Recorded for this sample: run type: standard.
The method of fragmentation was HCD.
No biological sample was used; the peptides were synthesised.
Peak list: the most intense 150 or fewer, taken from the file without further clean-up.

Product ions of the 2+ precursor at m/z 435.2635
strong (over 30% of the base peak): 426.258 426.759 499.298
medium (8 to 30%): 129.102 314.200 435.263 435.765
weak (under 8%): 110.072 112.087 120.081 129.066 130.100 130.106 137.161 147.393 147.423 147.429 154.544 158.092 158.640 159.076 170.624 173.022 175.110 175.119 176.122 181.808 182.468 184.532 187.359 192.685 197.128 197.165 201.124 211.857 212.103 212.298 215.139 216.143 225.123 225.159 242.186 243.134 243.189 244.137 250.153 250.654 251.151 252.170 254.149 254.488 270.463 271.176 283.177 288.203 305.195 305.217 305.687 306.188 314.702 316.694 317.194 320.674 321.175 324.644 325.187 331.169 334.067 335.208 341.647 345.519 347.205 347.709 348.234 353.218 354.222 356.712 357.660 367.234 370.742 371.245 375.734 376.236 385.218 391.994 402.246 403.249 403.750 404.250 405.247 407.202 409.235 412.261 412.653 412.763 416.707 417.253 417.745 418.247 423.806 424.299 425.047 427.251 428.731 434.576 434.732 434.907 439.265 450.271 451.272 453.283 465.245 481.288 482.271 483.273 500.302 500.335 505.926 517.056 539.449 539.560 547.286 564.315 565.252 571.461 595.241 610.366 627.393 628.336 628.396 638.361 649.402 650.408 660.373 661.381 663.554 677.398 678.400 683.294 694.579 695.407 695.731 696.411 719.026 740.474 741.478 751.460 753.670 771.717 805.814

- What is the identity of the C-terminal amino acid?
  Arginine (R).

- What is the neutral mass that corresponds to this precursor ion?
  868.512 Da, found by subtracting 1.00728 from the m/z and multiplying the difference by 2.

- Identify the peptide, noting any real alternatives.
  EIKPNIR
Match probability: 99%

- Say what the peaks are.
  112.087 is Imm-R-NH3, 158.092 is y1-NH3, 175.119 is y1, 176.122 is y1 iso1, 212.103 is int. PN, 215.139 is a2, 216.143 is a2 iso1, 225.123 is b2-H2O, 242.186 is int. IK, 243.134 is b2, 243.189 is int. IK iso1, 244.137 is b2 iso1, 250.153 is y4 2+, 250.654 is y4 2+ iso1, 271.176 is y2-NH3, 288.203 is y2, 305.687 is y5-NH3 2+, 306.188 is y5-NH3 2+ iso1, 314.200 is y5 2+, 314.702 is y5 2+ iso1, 325.187 is int. PNI, 353.218 is b3-H2O, 354.222 is b3-H2O iso1, 370.742 is y6 2+, 371.245 is y6 2+ iso1, 385.218 is y3-NH3, 402.246 is y3, 403.249 is y3 iso1, 404.250 is y3 iso2, 426.258 is precursor-H2O 2+, 426.759 is precursor-H2O 2+ iso1, 435.263 is precursor 2+, 435.765 is precursor 2+ iso1, 450.271 is b4-H2O, 451.272 is b4-H2O iso1, 453.283 is int. IKPN, 481.288 is y4-H2O, 482.271 is y4-NH3, 483.273 is y4-NH3 iso1, 499.298 is y4, 500.302 is y4 iso1, 564.315 is b5-H2O, 610.366 is y5-NH3, 627.393 is y5, 628.396 is y5 iso1, 677.398 is b6-H2O, 678.400 is b6-H2O iso1, 695.407 is b6, 696.411 is b6 iso1, 740.474 is y6, 741.478 is y6 iso1

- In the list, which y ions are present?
  y1, y2, y3, y4, y5 and y6.

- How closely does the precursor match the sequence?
  Error in ppm: -0.7 (calculated m/z 435.2638).

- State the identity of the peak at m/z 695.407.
  The peak at m/z 695.407 belongs to b6, i.e. the first 6 residues (EIKPNI), charge 1+.